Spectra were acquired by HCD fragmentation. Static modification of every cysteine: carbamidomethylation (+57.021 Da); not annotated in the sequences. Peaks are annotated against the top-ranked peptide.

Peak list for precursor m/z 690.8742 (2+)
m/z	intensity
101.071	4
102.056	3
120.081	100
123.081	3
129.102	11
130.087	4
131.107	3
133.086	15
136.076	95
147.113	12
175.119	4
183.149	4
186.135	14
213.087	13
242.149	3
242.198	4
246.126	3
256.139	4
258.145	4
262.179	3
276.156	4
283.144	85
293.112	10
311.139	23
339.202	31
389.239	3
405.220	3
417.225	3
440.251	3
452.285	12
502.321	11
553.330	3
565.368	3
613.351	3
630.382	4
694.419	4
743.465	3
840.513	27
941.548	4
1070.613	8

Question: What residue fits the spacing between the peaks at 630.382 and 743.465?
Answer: The match is leucine or isoleucine (L/I): gap 113.083, residue mass 113.084.

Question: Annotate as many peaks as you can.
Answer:
147.113 → y1 +K
276.156 → y2 +E
389.239 → y3 +L
502.321 → y4 +L
630.382 → y5 +Q
743.465 → y6 +L
840.513 → y7 +P
1070.613 → y9 +ET
311.139 → b2 +FY
129.102 → y1-H2O
130.087 → y1-NH3
258.145 → y2-H2O
613.351 → y5-NH3
283.144 → a2
242.149 → int(LQ)
293.112 → int(YE)
339.202 → int(PLQ)
440.251 → int(TPLQ)
452.285 → int(PLQL)
565.368 → int(PLQLL)
101.071 → Q immonium
102.056 → E immonium
120.081 → F immonium
136.076 → Y immonium

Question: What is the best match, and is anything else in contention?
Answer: FYETPLQLLEK
Posterior probability: 0.99

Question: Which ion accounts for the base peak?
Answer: That's F immonium at m/z 120.081, in other words the immonium ion of phenylalanine.

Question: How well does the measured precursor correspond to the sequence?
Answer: The calculated m/z is 690.8741, so the error is +0.1 ppm.

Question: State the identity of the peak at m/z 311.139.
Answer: At m/z 311.139: b2, corresponding to the first 2 residues (FY), charge 1+.

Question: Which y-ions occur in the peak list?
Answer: y1, y2, y3, y4, y5, y6, y7 and y9.